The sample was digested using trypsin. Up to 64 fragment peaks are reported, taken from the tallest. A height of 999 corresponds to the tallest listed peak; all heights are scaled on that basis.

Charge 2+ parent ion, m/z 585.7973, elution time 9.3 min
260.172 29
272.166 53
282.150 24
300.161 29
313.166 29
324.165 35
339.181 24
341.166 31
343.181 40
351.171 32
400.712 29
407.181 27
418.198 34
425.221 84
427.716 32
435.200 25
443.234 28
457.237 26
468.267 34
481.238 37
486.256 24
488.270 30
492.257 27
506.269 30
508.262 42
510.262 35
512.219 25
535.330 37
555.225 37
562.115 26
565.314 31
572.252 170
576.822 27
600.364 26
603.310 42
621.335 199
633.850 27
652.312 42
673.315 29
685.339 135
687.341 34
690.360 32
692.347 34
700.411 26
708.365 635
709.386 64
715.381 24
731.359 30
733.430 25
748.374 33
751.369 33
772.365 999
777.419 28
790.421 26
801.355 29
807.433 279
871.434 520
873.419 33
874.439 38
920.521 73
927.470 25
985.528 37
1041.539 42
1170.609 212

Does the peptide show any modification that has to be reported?
Yes; oxidation on M7.

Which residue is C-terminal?
Arginine, R.

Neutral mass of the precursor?
Computed: 1169.580 Da. Method: (m/z − 1.00728) × 2.

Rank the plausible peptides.
EGIVSIM[Oxidation]SYR 99%

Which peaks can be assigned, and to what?
425.221 (y3) | 572.252 (y4) | 685.339 (y5) | 772.365 (y6) | 871.434 (y7) | 1041.539 (y9) | 300.161 (b3) | 486.256 (b5) | 555.225 (y4-NH3) | 621.335 (y5-CH4SO) | 708.365 (y6-CH4SO) | 807.433 (y7-CH4SO) | 427.716 (y7-NH3 2+) | 920.521 (y8-CH4SO) | 282.150 (b3-H2O)

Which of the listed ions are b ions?
b3 and b5.